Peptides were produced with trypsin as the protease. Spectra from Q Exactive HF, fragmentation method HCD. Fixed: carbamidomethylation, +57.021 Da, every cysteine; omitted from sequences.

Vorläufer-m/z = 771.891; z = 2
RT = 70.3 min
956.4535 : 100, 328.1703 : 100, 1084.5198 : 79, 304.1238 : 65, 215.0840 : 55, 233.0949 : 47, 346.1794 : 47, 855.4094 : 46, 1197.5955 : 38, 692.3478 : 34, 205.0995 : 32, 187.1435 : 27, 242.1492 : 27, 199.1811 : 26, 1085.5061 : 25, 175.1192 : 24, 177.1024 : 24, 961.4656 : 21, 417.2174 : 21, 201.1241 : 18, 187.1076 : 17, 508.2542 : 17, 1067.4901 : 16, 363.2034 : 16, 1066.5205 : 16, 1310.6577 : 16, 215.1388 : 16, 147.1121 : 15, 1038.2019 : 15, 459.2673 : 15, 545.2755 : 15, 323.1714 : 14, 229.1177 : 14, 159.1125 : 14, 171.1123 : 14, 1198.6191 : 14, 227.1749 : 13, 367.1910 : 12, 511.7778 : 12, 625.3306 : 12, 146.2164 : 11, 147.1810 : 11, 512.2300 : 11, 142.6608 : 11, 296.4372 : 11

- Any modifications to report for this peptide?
  Modifications to report: none.

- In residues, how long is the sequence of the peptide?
  It has 12 residues.

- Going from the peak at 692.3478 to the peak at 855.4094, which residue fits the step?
  The difference is 163.0616, which corresponds to tyrosine (Y), residue mass 163.0633.

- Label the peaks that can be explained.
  [(175.1192, "y1"), (417.2174, "y3"), (545.2755, "y4"), (692.3478, "y5"), (855.4094, "y6"), (956.4535, "y7"), (1084.5198, "y8"), (1197.5955, "y9"), (233.0949, "b2"), (346.1794, "b3"), (459.2673, "b4"), (1066.5205, "y8-H2O"), (1067.4901, "y8-NH3"), (215.0840, "b2-H2O"), (328.1703, "b3-H2O"), (205.0995, "a2"), (187.1435, "int TI-CO"), (199.1811, "int IL-CO"), (215.1388, "int TI"), (227.1749, "int IL"), (242.1492, "int LQ")]

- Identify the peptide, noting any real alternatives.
  MTILQTYFQQNR
Certainty: confident, 99%

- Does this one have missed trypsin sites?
  None.

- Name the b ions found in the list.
  b2, b3 and b4.